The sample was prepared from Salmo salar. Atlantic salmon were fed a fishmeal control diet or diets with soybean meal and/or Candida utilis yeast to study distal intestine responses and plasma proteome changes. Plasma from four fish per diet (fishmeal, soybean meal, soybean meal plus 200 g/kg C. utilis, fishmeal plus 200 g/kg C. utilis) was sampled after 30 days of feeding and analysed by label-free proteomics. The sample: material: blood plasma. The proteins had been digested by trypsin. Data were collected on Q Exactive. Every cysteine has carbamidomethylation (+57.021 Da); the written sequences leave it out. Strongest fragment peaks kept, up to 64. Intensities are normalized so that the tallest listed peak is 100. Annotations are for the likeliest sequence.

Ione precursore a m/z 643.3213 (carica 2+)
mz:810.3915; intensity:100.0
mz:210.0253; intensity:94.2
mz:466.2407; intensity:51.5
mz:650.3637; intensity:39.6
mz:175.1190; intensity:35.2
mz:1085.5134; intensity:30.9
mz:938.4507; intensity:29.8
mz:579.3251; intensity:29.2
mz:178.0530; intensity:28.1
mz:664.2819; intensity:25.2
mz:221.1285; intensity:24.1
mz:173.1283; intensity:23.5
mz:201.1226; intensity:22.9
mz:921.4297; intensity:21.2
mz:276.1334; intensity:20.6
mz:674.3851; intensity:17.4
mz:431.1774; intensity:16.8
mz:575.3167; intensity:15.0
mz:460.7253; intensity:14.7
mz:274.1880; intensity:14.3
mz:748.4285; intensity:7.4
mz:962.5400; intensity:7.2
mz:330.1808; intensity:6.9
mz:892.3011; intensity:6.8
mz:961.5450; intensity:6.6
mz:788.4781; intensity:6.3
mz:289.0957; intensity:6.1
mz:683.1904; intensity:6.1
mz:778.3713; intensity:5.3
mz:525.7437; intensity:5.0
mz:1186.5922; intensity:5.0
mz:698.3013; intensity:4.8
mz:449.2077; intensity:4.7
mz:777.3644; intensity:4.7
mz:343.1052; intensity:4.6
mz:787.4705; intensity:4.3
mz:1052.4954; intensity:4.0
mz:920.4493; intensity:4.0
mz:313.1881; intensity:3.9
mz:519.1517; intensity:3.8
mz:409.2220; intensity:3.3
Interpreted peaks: 175.1190 y1 | 409.2220 y3 | 466.2407 y4 | 579.3251 y5 | 650.3637 y6 | 810.3915 y7 | 938.4507 y8 | 1085.5134 y9 | 201.1226 b2 | 921.4297 y8-NH3 | 330.1808 b3-H2O | 173.1283 a2 | 276.1334 internal FQ | 289.0957 internal QC
Interpretation: VTFQCAIGYAR (confident, 99%)
Modifications: only the fixed ones
Calculated mass: 1284.6285 Da
Precursor error: -0.3 ppm
Matched intensity: 55%
Backbone bonds with an ion: 8 of 10
Observed mass: 1284.628 Da
Order taken from the database: V1-T2, Y9-A10